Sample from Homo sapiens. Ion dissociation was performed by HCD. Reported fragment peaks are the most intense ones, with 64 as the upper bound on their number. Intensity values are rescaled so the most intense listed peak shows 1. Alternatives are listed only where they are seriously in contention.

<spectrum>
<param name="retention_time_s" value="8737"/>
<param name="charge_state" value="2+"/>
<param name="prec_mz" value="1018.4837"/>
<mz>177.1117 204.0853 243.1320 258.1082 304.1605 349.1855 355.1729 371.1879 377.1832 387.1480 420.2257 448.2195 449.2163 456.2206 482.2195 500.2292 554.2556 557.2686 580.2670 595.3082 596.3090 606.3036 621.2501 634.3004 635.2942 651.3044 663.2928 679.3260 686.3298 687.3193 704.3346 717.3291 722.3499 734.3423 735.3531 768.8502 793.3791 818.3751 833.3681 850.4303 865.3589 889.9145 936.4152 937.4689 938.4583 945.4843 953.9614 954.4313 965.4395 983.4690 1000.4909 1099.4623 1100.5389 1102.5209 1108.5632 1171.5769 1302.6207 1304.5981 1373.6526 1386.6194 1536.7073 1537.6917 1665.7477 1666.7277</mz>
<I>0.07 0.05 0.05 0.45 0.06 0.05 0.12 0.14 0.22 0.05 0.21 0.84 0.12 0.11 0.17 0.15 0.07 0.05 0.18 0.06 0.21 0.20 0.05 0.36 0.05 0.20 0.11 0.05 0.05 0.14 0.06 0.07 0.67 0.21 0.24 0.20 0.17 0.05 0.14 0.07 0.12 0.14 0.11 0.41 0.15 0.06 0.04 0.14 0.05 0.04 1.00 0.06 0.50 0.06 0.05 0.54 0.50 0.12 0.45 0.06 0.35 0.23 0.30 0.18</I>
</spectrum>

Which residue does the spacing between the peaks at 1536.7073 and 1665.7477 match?
For a gap of 129.0404, the match is glutamate (E), with residue mass 129.0426.

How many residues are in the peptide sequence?
The peptide is 18 residues long.

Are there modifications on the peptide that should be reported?
No, none to report.

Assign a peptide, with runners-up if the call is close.
GAEIEYAMAYSKAAFERE
Match confidence: 0.99
Not ruled out: n/a

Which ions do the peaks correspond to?
int. EI: 243.13
b3: 258.11
y2: 304.16
b4: 371.19
b5-H2O: 482.22
b5: 500.23
y4: 580.27
a6: 635.29
y5: 651.30
b6: 663.29
y12(2+): 687.32
y6-H2O: 704.33
y6: 722.35
b7: 734.34
y13(2+): 768.85
b15-H2O(2+): 793.38
y14(2+): 833.37
y7: 850.43
b8: 865.36
y15(2+): 889.91
b9: 936.42
y8: 937.47
y16(2+): 954.43
b10: 1099.46
y9: 1100.54
y10: 1171.58
y11: 1302.62
y12: 1373.65
y13: 1536.71
y14: 1665.75

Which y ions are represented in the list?
y2, y4, y5, y6, y7, y8, y9, y10, y11, y12, y13, y14, y15 and y16.

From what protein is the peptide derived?
Myeloid-derived growth factor (MYDGF, Q969H8), residues 114 to 131.

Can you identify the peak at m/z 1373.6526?
The identity of the m/z 1373.6526 peak is y12: the last 12 residues (AMAYSKAAFERE), charge 1+.